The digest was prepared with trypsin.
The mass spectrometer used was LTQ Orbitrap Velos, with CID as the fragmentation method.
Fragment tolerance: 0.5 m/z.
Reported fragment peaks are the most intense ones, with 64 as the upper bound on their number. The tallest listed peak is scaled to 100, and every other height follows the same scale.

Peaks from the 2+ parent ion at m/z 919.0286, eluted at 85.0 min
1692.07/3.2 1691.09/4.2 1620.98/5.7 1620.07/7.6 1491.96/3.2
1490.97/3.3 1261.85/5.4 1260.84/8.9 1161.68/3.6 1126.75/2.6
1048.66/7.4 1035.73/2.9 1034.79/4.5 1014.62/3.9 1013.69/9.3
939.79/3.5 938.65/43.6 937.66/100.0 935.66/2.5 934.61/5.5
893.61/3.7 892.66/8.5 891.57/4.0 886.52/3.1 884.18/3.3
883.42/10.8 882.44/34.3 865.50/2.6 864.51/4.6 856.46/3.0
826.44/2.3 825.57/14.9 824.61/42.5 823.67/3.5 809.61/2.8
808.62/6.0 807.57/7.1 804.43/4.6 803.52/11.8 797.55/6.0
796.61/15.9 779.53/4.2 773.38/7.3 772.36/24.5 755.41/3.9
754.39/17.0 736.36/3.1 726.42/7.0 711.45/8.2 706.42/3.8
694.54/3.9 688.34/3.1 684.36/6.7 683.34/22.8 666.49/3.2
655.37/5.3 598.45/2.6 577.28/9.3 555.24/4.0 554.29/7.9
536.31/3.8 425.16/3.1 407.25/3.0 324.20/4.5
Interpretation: RGIISALLLPPETEEAK
P(correct): 99%
PTMs: none
Precursor error: +3.8 ppm
Matched intensity: 61%
Observed mass: 1836.043 Da
Order not fixed by the main ion series: R1-A6, T13-E14
Peak annotations: 937.66 = b9, 938.65 = b9 M+1, 824.61 = b8, 683.34 = a7, 796.61 = a8, 825.57 = b8 M+1, 803.52 = y7, 1013.69 = y9, 577.28 = y5, 1260.84 = b12, 711.45 = b7, 1620.07 = b15, 807.57 = b8-17, 1620.98 = b15 M+1, 1261.85 = b12 M+1, 804.43 = y7 M+1, 1034.79 = b10, 1691.09 = b16, 694.54 = b7-17, 1014.62 = y9 M+1, 706.42 = y6, 1490.97 = b14, 1692.07 = b16 M+1, 1491.96 = b14 M+1, 688.34 = y6-18, 1035.73 = b10 M+1, 598.45 = b6, 1126.75 = y10